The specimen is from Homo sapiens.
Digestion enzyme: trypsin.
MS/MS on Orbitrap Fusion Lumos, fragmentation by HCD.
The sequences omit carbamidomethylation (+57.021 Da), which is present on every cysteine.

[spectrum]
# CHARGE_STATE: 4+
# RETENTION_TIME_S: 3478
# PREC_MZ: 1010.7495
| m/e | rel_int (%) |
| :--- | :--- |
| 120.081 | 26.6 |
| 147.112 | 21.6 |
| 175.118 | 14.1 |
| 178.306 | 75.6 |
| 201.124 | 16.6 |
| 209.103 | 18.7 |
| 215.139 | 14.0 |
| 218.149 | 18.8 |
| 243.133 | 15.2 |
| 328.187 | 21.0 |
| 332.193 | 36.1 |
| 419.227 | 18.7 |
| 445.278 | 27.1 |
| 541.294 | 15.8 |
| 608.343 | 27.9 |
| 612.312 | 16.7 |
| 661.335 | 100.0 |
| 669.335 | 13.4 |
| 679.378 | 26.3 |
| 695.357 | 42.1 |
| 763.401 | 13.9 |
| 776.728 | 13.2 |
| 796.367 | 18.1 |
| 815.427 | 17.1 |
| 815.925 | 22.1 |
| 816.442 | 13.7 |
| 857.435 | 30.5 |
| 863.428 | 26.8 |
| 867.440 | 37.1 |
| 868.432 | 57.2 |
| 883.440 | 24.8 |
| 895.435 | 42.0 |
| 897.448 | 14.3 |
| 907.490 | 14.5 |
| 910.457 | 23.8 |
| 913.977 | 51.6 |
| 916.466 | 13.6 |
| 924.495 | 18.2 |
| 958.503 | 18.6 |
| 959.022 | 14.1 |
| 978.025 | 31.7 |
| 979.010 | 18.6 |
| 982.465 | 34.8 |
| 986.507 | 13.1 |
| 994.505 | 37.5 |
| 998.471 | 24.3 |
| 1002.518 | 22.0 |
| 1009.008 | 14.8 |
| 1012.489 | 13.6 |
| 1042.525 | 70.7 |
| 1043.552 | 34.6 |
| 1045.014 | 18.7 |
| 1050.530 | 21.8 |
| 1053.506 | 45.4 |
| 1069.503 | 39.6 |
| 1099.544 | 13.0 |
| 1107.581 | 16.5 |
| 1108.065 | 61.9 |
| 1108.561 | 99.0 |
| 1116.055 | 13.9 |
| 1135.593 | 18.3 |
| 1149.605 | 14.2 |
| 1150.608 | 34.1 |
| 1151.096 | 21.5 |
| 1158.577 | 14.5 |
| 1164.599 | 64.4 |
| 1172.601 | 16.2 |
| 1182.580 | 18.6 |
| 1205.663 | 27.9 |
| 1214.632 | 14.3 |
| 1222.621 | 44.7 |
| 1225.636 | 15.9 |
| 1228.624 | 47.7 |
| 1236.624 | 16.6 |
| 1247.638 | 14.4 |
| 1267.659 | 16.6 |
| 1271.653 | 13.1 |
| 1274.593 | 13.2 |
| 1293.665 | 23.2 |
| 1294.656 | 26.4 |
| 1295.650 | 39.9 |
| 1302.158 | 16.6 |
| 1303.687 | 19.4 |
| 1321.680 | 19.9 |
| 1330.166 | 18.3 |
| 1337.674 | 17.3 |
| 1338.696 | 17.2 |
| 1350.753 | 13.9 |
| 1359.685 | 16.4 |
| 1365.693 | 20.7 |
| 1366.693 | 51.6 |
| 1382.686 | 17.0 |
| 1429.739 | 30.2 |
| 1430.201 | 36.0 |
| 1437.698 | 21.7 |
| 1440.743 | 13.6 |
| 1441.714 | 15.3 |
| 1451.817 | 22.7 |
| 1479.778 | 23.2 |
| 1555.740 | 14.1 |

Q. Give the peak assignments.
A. y1 147.112, y2 218.149, y3 332.193, y4 445.278, y5 608.343, y6 679.378, y8 867.440, y9 982.465, y10 1053.506, y12 1295.650, y13 1366.693, y14 1437.698, b2 201.124, b8 897.448, b12 1321.680, b12(2+) 661.335, b16(2+) 857.435, b17(2+) 913.977, b18(2+) 978.025, b19(2+) 1042.525, b19(3+) 695.357, b20(2+) 1108.065, b21(2+) 1164.599, b21(3+) 776.728, b22(2+) 1228.624, b23(2+) 1302.158, b23(3+) 868.432, b24(2+) 1337.674, b20-17(2+) 1099.544, a12 1293.665, internal TL 215.139, internal EI 243.133, b20(2+) isotope 1108.561

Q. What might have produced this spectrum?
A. SLRPEAENNPGRPPPTLQEMIQM(ox)AAEIADGMAYLNAK [0.85]; else SLRPEAENNPGRPPPTLQEM(ox)IQMAAEIADGMAYLNAK [0.10]